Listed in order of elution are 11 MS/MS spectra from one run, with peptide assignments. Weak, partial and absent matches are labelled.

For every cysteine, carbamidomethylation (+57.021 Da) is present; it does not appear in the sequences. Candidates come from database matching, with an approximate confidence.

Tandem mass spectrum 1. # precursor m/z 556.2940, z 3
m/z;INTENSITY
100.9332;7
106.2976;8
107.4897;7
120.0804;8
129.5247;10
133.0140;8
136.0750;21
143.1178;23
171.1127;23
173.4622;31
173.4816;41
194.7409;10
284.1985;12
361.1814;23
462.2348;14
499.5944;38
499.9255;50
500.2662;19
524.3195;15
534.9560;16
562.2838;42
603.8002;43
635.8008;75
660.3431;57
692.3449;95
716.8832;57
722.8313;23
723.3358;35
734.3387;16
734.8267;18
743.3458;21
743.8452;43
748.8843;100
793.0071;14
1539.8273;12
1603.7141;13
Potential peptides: {"AVILM[+15.9949]SHLGRPN[+0.9840]GER": 0.85}
Chemical formula: C70H119N23O22S | Precursor mass error: -1.1 ppm | Share of listed intensity explained: 61% | Protein's organism: Schizosaccharomyces japonicus
Fragment assignments: [(143.1178, "a2+"), (171.1127, "b2+"), (284.1985, "b3+"), (361.1814, "y3+"), (499.5944, "y13+++"), (499.9255, "y13+++ iso1"), (562.2838, "y10++"), (603.8002, "y11-CH4SO++"), (635.8008, "y11++"), (660.3431, "y12-CH4SO++"), (692.3449, "y12++"), (716.8832, "y13-CH4SO++"), (748.8843, "y13++")]

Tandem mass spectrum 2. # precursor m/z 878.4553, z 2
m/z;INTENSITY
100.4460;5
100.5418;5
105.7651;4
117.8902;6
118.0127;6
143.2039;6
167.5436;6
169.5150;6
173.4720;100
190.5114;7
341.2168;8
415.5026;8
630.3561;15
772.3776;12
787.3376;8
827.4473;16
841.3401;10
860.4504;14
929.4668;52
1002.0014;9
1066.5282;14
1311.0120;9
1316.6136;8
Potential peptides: {"VIQVSYHPSN[+0.9840]NELVR": 0.85}
Chemical formula: C77H122N22O25 | Precursor mass error: +0.5 ppm | Share of listed intensity explained: 38%
Fragment assignments: [(341.2168, "b3+"), (630.3561, "y5+"), (772.3776, "y13++"), (827.4473, "b7+"), (929.4668, "y8+"), (1066.5282, "y9+"), (1316.6136, "y11+")]

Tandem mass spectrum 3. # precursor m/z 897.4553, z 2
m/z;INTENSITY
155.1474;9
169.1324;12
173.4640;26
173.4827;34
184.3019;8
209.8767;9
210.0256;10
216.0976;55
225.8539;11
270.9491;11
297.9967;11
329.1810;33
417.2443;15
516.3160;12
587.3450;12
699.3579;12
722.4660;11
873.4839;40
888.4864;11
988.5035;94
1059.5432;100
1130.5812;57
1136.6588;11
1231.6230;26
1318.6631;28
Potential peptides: {"SQIFSTAAN[+0.9840]GQTAVEIR": 0.99}
Chemical formula: C76H124N22O28 | Precursor mass error: +0.3 ppm | Share of listed intensity explained: 72% | Protein's organism: Schizosaccharomyces japonicus
Fragment assignments: [(216.0976, "b2+"), (329.1810, "b3+"), (417.2443, "y3+"), (516.3160, "y4+"), (587.3450, "y5+"), (873.4839, "y8+"), (988.5035, "y9+"), (1059.5432, "y10+"), (1130.5812, "y11+"), (1231.6230, "y12+"), (1318.6631, "y13+")]

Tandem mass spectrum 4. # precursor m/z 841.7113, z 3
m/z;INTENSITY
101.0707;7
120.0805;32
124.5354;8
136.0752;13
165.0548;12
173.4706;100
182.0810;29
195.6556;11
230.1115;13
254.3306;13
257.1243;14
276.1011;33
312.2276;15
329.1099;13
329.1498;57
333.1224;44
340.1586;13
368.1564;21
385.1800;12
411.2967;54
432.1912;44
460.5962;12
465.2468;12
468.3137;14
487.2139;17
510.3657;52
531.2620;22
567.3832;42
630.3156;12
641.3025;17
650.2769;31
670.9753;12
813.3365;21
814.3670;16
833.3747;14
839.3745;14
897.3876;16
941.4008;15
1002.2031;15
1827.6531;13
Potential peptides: {"GVSDQYYQQQQQQQQQTQFY": 0.90}
Chemical formula: C109H155N31O39 | Precursor mass error: +0.9 ppm | Share of listed intensity explained: 27% | Protein's organism: Schizosaccharomyces japonicus
Fragment assignments: [(101.0707, "imm. Q"), (120.0805, "imm. F"), (136.0752, "imm. Y"), (182.0810, "y1+"), (329.1498, "y2+"), (385.1800, "int(QQQ)"), (487.2139, "b5+"), (650.2769, "b6+"), (813.3365, "b7+"), (814.3670, "y6+"), (941.4008, "b8+")]

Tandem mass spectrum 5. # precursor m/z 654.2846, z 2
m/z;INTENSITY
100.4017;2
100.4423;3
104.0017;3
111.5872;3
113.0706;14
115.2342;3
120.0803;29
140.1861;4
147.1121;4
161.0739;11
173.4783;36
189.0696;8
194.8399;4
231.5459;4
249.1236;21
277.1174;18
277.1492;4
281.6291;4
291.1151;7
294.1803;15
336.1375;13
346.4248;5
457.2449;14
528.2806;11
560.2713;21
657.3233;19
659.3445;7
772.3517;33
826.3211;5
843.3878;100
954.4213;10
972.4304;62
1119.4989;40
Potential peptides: {"GMFEADEAYFK": 0.99}
Chemical formula: C60H82N12O19S | Precursor mass error: +0.5 ppm | Share of listed intensity explained: 76%
Fragment assignments: [(120.0803, "imm. F"), (147.1121, "y1+"), (161.0739, "a2+"), (189.0696, "b2+"), (249.1236, "int(FE-CO)"), (277.1174, "int(FE)"), (294.1803, "y2+"), (336.1375, "b3+"), (457.2449, "y3+"), (528.2806, "y4+"), (657.3233, "y5+"), (772.3517, "y6+"), (843.3878, "y7+"), (954.4213, "y8-H2O+"), (972.4304, "y8+"), (1119.4989, "y9+")]

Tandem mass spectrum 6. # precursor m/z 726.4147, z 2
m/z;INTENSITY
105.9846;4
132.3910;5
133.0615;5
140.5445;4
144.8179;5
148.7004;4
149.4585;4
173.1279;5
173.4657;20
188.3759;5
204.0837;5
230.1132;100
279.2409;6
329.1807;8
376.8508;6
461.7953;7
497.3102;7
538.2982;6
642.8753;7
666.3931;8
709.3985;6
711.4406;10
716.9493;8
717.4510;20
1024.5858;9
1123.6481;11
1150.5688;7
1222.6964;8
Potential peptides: {"LLGNVTIAQGGVVPN": 0.90}
Chemical formula: C64H110N18O20 | Precursor mass error: +0.3 ppm | Share of listed intensity explained: 53%
Fragment assignments: [(133.0615, "y1+"), (230.1132, "y2+"), (329.1807, "y3+"), (497.3102, "b5+"), (711.4406, "b7+"), (1024.5858, "b11+"), (1123.6481, "b12+"), (1222.6964, "b13+")]

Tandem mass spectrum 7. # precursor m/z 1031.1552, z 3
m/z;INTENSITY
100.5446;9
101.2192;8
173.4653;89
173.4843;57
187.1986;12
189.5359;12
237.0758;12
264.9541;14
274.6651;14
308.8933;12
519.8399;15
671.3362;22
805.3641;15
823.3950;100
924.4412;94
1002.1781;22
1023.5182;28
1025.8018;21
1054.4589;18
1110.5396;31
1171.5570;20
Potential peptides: {"NDKEALDAQSVYVGNVDYSVTPEELQAH": 0.60}
Fragment assignments: [(671.3362, "b6+"), (823.3950, "y7+"), (924.4412, "y8+"), (1023.5182, "y9+"), (1110.5396, "y10+"), (1171.5570, "b11+")]

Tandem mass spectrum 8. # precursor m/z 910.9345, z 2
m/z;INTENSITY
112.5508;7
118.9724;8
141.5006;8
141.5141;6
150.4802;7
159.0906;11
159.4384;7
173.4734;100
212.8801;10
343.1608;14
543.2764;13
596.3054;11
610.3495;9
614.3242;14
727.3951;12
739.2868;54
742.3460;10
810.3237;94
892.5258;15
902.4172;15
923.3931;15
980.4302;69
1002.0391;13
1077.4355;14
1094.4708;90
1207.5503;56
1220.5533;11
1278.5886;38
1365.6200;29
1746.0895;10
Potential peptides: {"GVGELSALNGIAGCMSER": 0.99}
Chemical formula: C73H125N23O27S2 | Precursor mass error: -0.7 ppm | Share of listed intensity explained: 68%
Fragment assignments: [(343.1608, "b4+"), (543.2764, "b6+"), (596.3054, "b7-H2O+"), (727.3951, "b8+"), (739.2868, "y6+"), (810.3237, "y7+"), (902.4172, "precursor-NH3++"), (923.3931, "y8+"), (980.4302, "y9+"), (1077.4355, "y10-NH3+"), (1094.4708, "y10+"), (1207.5503, "y11+"), (1278.5886, "y12+"), (1365.6200, "y13+")]

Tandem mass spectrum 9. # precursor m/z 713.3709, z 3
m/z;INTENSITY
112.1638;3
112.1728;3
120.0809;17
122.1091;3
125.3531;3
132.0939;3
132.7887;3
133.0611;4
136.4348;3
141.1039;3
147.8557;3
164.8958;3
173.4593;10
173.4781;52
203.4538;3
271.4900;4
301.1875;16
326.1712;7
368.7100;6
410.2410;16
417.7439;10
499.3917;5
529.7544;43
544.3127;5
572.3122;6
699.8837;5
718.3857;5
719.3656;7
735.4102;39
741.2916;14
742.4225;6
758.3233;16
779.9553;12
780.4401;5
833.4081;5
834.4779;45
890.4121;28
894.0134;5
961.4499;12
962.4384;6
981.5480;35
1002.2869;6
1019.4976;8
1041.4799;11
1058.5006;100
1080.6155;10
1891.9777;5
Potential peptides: {"PGAIAPLDVFVPAGNTGMEPGK": 0.90}
Chemical formula: C96H152N24O29S | Precursor mass error: +1.4 ppm | Share of listed intensity explained: 63% | Protein's organism: Schizosaccharomyces japonicus
Fragment assignments: [(120.0809, "imm. F"), (301.1875, "y3+"), (326.1712, "int(PLD)"), (410.2410, "b5+"), (529.7544, "y11++"), (572.3122, "int(PLDVF)"), (735.4102, "b8+"), (834.4779, "b9+"), (890.4121, "y9+"), (961.4499, "y10+"), (981.5480, "b10+"), (1041.4799, "y11-NH3+"), (1058.5006, "y11+"), (1080.6155, "b11+")]

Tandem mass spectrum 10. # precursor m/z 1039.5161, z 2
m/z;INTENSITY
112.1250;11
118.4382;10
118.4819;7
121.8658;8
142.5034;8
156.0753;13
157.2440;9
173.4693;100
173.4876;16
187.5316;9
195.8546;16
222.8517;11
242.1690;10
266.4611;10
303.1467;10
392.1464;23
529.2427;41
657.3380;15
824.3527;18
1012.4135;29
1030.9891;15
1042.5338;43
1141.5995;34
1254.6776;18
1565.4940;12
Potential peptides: {"FEDIDGFLVGGASLKPEFH": 0.90}
Chemical formula: C97H140N22O29 | Precursor mass error: +1.0 ppm | Share of listed intensity explained: 43% | Protein's organism: Schizosaccharomyces japonicus
Fragment assignments: [(156.0753, "y1+"), (303.1467, "y2+"), (392.1464, "b3+"), (529.2427, "y4+"), (657.3380, "y5+"), (824.3527, "b7+"), (1042.5338, "y10+"), (1141.5995, "y11+"), (1254.6776, "y12+")]

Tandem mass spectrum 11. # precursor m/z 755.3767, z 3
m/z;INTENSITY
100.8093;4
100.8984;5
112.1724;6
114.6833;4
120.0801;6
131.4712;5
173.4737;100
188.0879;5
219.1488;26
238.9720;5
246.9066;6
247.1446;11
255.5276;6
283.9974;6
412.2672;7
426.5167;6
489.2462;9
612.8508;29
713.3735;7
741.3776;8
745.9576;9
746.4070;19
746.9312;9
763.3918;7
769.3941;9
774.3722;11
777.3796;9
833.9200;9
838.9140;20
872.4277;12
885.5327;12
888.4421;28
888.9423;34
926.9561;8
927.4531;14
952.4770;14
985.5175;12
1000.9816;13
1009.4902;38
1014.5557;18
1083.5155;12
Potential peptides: {"VFNQVEIRPEMVGHYLGEF": 0.90}
Chemical formula: C104H154N26O29S | Precursor mass error: -0.6 ppm | Share of listed intensity explained: 41%
Fragment assignments: [(120.0801, "imm. F"), (219.1488, "a2+"), (247.1446, "b2+"), (489.2462, "b4+"), (713.3735, "b12-NH3++"), (741.3776, "b13-H2O++"), (774.3722, "y13++"), (838.9140, "y14++"), (888.4421, "y15++"), (888.9423, "y15++ iso1"), (952.4770, "y16++"), (985.5175, "b17++"), (1000.9816, "y17-NH3++"), (1009.4902, "y17++")]

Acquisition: The analysed material came from Schizosaccharomyces japonicus. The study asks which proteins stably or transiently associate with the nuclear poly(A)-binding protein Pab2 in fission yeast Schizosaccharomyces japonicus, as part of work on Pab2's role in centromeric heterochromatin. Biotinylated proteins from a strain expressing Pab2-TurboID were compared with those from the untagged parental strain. The sample: material: vegetative cells; genotype: Pab2-TurboID fusion; treatment: bait: Pab2-TurboID proximity labeling; extract: streptavidin enrichment of biotinylated proteins. The digestion used trypsin. Measured on Orbitrap Fusion (HCD).